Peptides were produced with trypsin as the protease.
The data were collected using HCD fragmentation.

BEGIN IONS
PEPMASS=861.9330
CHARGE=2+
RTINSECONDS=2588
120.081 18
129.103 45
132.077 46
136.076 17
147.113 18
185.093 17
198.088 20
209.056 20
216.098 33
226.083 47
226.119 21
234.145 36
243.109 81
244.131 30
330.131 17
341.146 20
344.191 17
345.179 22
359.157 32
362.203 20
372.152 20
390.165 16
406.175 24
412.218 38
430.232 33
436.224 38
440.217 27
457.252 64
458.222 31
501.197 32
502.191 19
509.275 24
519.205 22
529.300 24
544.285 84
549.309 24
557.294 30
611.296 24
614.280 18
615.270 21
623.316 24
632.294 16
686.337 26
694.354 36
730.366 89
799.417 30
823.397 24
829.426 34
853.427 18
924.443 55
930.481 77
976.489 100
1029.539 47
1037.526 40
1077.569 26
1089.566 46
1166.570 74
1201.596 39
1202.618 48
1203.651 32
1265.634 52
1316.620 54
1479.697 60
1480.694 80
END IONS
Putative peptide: KDDVVELTEANFQSK (prob. 99%)
Elemental formula: C74H119N19O28; Mass error: +2.5 ppm; Measured neutral mass: 1721.851 Da
Matched peaks: 120.081 (Imm-F); 129.103 (y1-18); 147.113 (y1); 226.119 (b2-18); 234.145 (y2); 244.131 (b2); 330.131 (internal DDV); 341.146 (b3-18); 344.191 (y3-18); 345.179 (y3-17); 359.157 (b3); 362.203 (y3); 430.232 (a4); 440.217 (b4-18); 458.222 (b4); 509.275 (y4); 529.300 (a5); 557.294 (b5); 623.316 (y5); 686.337 (b6); 694.354 (y6); 799.417 (b7); 823.397 (y7); 853.427 (p-17^2); 924.443 (y8); 1037.526 (y9); 1166.570 (y10); 1265.634 (y11)
Looks chimeric with: NQYDGDVTVWSPQGR/2 at m/z 861.40, with 243.109 (b2); 406.175 (b3); 457.252 (y4); 544.285 (y5); 730.366 (y6); 930.481 (y8); 1201.596 (y11); 1316.620 (y12); 1479.697 (y13)